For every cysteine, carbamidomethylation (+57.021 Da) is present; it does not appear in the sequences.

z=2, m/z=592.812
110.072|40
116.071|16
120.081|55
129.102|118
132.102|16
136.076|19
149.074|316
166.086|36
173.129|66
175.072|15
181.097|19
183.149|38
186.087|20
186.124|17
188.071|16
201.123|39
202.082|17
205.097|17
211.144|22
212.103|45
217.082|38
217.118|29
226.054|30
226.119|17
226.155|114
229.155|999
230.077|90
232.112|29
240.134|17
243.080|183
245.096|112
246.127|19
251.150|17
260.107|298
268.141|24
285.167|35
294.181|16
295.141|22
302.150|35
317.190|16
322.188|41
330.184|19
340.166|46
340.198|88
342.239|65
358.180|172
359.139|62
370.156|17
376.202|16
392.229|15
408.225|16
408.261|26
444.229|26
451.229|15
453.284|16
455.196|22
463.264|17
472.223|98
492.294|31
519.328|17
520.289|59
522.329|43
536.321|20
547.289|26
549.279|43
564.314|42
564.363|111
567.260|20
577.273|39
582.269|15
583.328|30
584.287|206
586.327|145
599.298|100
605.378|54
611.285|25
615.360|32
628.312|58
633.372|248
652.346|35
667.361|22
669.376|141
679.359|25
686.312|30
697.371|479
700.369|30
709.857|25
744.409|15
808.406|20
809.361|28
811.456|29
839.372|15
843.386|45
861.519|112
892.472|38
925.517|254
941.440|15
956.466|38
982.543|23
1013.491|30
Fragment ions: y(1) (132.102), y(2)-H2O (211.144), y(2) (229.155), a(2) (232.112), b(2)-NH3 (243.080), b(2) (260.107), b(6)-NH3^2 (340.166), int(PKN) (340.198), y(3) (342.239), int(PM[+15.9949]L) (358.180), int(NPM[+15.9949]) (359.139), y(8)^2 (463.264), int(NPM[+15.9949]L) (472.223), y(5)-CH4SO (522.329), b(5)-NH3 (582.269), int(PKNPM[+15.9949]) (584.287), y(5) (586.327), b(5) (599.298), int(PKNPM[+15.9949]L) (697.371), y(6) (700.369), b(7) (843.386), y(8)-CH4SO (861.519), b(8)-CH4SO (892.472), y(8) (925.517), b(8) (956.466)
Likeliest peptide: MQPKNPM[+15.9949]LPL (firm, 99%)
Mods: oxidation on M7; Elemental formula: C52H89N13O14S2; Cleavages seen: 6 of 9; Species: Caenorhabditis elegans; Peptide ends: one end was not made by the enzyme

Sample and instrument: The biological source of the sample is Caenorhabditis elegans. Experimental condition: strain: syp-4::ha(ie29); gfp::cosa-1(meIs8); genotype: HA-tagged SYP-4, GFP-tagged COSA-1; material: meiotic nuclei from germline; time: young adult (48 hours after L1); medium: peptone-enriched nematode growth medium with E. coli OP50; treatment: bait: anti-HA antibody (SYP-4::HA); extract: anti-HA immunoprecipitation, in-gel digestion. Protein cleavage by chymotrypsin.